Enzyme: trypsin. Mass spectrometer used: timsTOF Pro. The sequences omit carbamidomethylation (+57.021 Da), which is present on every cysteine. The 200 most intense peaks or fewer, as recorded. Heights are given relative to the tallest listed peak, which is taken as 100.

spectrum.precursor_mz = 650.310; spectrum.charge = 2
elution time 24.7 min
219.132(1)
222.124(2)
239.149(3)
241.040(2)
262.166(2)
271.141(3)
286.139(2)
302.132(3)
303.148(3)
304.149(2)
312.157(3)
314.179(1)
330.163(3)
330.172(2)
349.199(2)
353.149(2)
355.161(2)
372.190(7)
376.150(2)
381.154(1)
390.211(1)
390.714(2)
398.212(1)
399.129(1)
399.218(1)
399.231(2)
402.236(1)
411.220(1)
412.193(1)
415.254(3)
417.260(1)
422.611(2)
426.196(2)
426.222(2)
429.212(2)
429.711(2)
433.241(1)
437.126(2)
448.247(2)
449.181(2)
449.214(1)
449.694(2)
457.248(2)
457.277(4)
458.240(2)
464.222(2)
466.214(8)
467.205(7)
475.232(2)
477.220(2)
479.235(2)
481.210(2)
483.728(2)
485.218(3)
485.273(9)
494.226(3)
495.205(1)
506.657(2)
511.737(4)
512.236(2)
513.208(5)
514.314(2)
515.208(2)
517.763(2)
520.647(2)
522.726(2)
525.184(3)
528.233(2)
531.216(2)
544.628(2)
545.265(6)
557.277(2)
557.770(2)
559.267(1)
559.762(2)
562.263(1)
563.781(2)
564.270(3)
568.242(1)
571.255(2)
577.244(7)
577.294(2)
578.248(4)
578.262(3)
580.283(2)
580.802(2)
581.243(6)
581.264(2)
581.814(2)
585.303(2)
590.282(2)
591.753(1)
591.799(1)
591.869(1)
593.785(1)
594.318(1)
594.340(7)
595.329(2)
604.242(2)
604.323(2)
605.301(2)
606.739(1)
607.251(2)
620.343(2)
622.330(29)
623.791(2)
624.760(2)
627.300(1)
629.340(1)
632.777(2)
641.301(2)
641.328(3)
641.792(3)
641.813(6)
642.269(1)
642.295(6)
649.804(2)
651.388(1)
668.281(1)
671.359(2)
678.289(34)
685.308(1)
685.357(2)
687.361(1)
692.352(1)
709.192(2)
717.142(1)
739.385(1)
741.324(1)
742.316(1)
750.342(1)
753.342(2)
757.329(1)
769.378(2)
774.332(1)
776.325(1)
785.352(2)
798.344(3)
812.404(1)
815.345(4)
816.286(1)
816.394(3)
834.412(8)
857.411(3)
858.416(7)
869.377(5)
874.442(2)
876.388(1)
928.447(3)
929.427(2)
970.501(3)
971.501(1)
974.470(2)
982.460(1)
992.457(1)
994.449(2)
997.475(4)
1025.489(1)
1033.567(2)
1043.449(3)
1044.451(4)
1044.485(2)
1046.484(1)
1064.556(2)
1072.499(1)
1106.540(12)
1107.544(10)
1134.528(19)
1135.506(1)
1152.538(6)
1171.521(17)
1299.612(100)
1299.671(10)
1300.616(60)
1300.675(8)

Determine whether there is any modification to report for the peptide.
None.

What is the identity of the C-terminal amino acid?
Phenylalanine, written F.

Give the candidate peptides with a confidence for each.
KQDIHPDYHF (99%)

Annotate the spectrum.
239.15	b(2)-18
303.15	y(2)
355.16	b(3)-17
372.19	b(3)
376.15	PDY internal
457.28	a(4)
466.21	y(3)
485.27	b(4)
513.21	HPDY internal
559.27	b(9)-17(2+)
581.24	y(4)
594.34	a(5)
604.32	b(5)-18
605.30	b(5)-17
622.33	b(5)
641.30	parent-18(2+)
641.79	parent-17(2+)
678.29	y(5)
815.35	y(6)
816.39	b(7)-18
834.41	b(7)
928.45	y(7)
997.48	b(8)
1043.45	y(8)
1044.45	y(8) isotope
1106.54	a(9)
1107.54	a(9) isotope
1134.53	b(9)
1171.52	y(9)
1299.61	parent
1300.62	parent isotope

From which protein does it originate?
Large ribosomal subunit protein bL31 (rpmE, B8H4M5), residues 2 to 11.

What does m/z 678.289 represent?
mz=678.289; ion=y(5); description=the last 5 residues (PDYHF), charge 1+